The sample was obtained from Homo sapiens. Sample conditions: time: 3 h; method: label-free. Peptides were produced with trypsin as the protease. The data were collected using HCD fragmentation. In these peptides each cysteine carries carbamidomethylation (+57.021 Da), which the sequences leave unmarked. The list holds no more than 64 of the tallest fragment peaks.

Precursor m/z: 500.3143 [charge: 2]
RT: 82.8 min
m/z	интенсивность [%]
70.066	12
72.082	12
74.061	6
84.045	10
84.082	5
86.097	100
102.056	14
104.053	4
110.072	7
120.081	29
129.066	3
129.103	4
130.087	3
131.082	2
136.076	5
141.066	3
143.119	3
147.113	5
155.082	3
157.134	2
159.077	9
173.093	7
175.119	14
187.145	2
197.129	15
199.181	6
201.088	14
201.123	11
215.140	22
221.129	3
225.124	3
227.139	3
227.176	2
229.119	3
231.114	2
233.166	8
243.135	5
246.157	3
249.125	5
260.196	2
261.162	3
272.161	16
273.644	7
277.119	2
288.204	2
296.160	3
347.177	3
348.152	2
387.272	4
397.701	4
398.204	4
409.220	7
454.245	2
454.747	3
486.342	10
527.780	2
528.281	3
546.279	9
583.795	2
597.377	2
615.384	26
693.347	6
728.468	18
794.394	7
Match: TGLIEVVLR
Certainty: high, 99%
Close rivals: none close
Molecular formula: C45H82N12O13; Calculated monoisotopic mass: 998.6124 Da; Precursor error: +1.6 ppm; Share of listed intensity explained: 52%; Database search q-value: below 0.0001; Organism: Homo sapiens; Measured neutral mass: 998.614 Da; Order taken from the database: T1-G2
Marked peaks: 175.12 is y1, 288.20 is y2, 387.27 is y3, 486.34 is y4, 615.38 is y5, 728.47 is y6, 159.08 is b2, 272.16 is b3, 597.38 is y5-18, 141.07 is b2-18, 74.06 is a1, 131.08 is a2, 199.18 is int. LI-28, 201.12 is int. EV-28, 227.18 is int. LI, 229.12 is int. EV, 72.08 is immonium V, 84.05 is immonium E-18, 86.10 is immonium L/I, 102.06 is immonium E
Probably co-isolated: ELAEFLTFHYAR [z=3] - 243.14 is b2, 246.16 is y2, 409.22 is y3, 546.28 is y4, 693.35 is y5, 794.39 is y6